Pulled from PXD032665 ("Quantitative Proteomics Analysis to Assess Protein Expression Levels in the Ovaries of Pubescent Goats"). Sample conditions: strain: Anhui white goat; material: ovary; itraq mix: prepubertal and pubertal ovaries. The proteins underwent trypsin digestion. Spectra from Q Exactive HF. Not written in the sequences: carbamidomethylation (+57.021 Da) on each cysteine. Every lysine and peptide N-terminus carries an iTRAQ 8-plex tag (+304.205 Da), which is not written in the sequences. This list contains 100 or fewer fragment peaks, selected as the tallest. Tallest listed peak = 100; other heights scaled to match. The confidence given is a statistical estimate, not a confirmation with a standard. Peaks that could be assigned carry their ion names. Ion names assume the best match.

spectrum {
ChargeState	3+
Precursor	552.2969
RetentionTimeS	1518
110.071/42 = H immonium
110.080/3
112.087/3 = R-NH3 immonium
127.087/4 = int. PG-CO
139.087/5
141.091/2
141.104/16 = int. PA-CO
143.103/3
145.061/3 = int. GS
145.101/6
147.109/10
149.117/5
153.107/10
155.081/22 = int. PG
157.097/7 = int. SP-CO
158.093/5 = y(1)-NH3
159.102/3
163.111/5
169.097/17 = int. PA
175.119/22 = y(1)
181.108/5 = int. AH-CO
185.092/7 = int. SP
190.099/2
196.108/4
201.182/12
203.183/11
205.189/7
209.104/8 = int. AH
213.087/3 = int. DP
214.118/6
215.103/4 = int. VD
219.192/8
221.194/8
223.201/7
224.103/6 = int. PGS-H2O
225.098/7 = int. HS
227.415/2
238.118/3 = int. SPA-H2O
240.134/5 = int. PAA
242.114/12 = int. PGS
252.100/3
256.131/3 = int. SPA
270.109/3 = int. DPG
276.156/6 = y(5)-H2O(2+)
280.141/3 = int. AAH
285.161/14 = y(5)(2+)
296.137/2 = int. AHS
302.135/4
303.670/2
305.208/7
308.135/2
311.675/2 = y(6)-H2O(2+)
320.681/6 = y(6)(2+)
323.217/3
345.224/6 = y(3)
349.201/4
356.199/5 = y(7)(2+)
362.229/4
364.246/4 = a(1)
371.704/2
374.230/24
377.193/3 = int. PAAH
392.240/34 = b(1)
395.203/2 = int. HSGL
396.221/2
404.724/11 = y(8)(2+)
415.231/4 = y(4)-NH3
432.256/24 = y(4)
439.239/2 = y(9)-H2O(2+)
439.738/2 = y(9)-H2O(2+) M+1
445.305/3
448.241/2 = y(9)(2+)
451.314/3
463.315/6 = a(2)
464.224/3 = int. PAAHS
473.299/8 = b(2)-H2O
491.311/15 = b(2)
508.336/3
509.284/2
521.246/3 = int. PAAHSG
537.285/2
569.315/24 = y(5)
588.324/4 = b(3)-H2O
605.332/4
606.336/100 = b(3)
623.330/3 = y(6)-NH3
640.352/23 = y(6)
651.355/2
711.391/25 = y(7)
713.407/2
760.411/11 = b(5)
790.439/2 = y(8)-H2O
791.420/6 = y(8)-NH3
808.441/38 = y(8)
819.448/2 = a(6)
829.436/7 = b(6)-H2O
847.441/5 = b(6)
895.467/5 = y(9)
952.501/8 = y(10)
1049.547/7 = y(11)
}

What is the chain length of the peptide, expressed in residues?
It has 14 residues.

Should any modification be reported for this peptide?
No modification to report.

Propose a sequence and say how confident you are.
SVDPGSPAAHSGLR [99%]

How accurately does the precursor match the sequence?
The mass error is -3.2 ppm, as the calculated m/z is 552.2987.

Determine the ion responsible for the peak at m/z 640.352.
Peak m/z 640.352 -> y(6): the last 6 residues (AHSGLR), charge 1+.